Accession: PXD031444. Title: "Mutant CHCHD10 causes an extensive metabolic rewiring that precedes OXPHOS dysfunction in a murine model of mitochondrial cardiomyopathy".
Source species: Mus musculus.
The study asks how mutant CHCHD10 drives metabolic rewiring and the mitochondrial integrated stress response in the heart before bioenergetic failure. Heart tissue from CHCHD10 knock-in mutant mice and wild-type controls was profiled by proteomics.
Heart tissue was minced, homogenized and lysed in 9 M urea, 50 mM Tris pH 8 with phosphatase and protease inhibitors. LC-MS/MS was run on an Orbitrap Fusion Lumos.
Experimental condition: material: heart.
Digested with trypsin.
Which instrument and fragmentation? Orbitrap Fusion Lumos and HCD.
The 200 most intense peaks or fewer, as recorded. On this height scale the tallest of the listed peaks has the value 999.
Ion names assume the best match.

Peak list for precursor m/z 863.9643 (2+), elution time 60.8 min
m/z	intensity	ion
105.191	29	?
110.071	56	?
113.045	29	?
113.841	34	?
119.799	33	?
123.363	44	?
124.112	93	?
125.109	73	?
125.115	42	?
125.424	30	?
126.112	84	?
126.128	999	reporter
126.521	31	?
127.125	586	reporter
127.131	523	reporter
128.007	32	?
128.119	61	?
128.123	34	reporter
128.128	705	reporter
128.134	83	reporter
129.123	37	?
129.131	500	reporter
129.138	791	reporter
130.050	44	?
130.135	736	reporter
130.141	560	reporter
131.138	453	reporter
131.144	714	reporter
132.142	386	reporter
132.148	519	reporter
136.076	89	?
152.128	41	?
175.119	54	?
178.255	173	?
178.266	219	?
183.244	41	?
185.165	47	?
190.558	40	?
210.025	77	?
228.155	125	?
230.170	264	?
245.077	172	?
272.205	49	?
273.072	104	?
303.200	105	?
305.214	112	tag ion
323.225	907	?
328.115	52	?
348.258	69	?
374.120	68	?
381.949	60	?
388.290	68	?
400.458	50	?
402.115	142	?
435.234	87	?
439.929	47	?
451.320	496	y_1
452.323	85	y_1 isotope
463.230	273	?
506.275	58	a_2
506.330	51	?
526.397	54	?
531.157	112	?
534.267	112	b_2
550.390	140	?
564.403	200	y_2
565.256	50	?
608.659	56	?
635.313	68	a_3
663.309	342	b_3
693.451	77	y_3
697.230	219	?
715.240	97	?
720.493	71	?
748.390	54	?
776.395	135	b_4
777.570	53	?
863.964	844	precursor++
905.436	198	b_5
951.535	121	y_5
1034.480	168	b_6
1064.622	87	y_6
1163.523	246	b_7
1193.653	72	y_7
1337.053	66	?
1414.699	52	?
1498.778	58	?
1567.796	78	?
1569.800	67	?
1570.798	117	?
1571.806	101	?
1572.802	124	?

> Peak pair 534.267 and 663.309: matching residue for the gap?
The residue matching the gap of 129.042 is glutamate (E), residue mass 129.043.

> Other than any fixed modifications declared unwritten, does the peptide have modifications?
Yep: a TMTpro tag on the N-terminus, carbamidomethylation on C1, dehydration on S2 and a TMTpro tag on K9.

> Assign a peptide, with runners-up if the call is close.
1. [TMTpro]-C[Carbamidomethyl]S[Dehydrated]ELEEELK[TMTpro] [strong]